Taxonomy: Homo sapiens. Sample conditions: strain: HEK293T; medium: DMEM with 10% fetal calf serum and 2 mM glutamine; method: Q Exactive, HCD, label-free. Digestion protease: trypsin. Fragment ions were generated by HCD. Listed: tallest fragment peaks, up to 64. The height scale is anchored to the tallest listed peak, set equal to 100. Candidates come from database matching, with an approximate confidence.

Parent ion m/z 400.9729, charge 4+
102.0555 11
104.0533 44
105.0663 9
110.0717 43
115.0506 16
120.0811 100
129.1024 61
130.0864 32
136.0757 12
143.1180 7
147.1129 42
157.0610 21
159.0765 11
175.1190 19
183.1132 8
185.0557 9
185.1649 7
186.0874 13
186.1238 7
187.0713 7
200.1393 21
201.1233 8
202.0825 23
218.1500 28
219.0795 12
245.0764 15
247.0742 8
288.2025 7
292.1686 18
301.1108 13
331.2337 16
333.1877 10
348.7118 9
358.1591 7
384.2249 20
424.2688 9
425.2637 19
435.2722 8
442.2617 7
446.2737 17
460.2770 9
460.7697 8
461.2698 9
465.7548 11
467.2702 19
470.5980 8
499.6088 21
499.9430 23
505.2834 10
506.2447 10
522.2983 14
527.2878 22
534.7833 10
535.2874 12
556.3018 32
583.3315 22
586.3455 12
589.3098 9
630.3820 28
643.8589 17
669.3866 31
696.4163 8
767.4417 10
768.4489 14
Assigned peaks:
102.0555: imm E
110.0717: imm H
129.1024: y1-H2O
130.0864: y1-NH3
136.0757: imm Y
147.1129: y1
185.0557: b2-NH3
200.1393: y2-H2O
201.1233: y2-NH3
202.0825: b2
218.1500: y2
331.2337: y3
384.2249: y7(2+)
442.2617: y4-H2O
460.2770: y4
465.7548: y8(2+)
467.2702: y12(3+)
505.2834: y13(3+)
506.2447: b9-NH3(2+)
522.2983: y9(2+)
586.3455: y10(2+)
630.3820: y6
643.8589: y11(2+)
767.4417: y7
Candidate sequences: {"SNLDKLYHGLELAK": "very high"}
PTMs: none
Chemical formula: C72H117N19O22
Calculated mass: 1599.8621 Da
Error: +0.3 ppm
Taxon: Homo sapiens
Order not fixed by the main ion series: G9-L10